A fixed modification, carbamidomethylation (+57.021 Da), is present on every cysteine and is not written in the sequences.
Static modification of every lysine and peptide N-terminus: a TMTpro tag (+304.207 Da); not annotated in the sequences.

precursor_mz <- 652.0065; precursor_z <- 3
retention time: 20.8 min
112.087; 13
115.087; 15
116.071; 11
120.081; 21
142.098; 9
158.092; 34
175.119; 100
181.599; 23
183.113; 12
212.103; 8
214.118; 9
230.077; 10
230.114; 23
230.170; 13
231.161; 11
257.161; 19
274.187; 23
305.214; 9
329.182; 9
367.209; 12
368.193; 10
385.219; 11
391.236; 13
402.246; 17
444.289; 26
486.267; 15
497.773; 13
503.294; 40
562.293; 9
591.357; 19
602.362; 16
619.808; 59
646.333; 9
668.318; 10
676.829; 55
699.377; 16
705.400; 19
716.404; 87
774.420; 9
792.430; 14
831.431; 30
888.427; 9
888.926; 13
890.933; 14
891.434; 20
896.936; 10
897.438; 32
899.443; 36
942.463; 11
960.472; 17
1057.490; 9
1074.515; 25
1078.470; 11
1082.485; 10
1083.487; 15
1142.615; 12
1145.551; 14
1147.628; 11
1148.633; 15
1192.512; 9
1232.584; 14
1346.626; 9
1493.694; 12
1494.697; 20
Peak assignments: y1 = 175.119, y2 = 274.187, y3 = 402.246, y4 = 503.294, y5 = 602.362, y6 = 716.404, y7 = 831.431, y8 = 960.472, y9 = 1074.515, y10 = 1145.551, y11 = 1232.584, y12 = 1346.626, y13 = 1493.694, b1^2+ = 231.161, b6^2+ = 497.773, b7^2+ = 562.293, b8^2+ = 619.808, b9^2+ = 676.829, y1-NH3 = 158.092, y2-NH3 = 257.161, y3-NH3 = 385.219, y4-NH3 = 486.267, y6-NH3 = 699.377, y8-H2O = 942.463, y9-NH3 = 1057.490, b2-NH3 = 591.357, b3-NH3 = 705.400, b4-NH3 = 792.430, b9-NH3^2+ = 668.318, parent-NH3^3+ = 646.333, TQ-H2O internal = 212.103, NV internal = 214.118, DN internal = 230.077, TQ internal = 230.114, VTQ internal = 329.182, immonium R-NH3 = 112.087, immonium F = 120.081, whole tag = 305.214, y13 iso1 = 1494.697
Possible peptides:
1. RFNSANEDNVTQVR (99%)
PTMs: only the fixed ones; Error: -0.6 ppm; Matched intensity: 70%; Backbone bonds with an ion: 13 of 13; Species: Mus musculus; Measured neutral mass: 1952.998 Da

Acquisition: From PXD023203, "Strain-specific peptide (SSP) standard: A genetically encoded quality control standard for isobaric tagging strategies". The analysed material came from Mus musculus. Recorded for this sample: material: liver; mixed channels: liver from 8 mouse strains (129S1/SvImJ, A/J, C57BL/6J, CAST/EiJ, NOD/ShiLtJ, NZO/HlLtJ, PWK/PhJ, WSB/EiJ). The protease here was trypsin. Setup: Orbitrap Eclipse, HCD.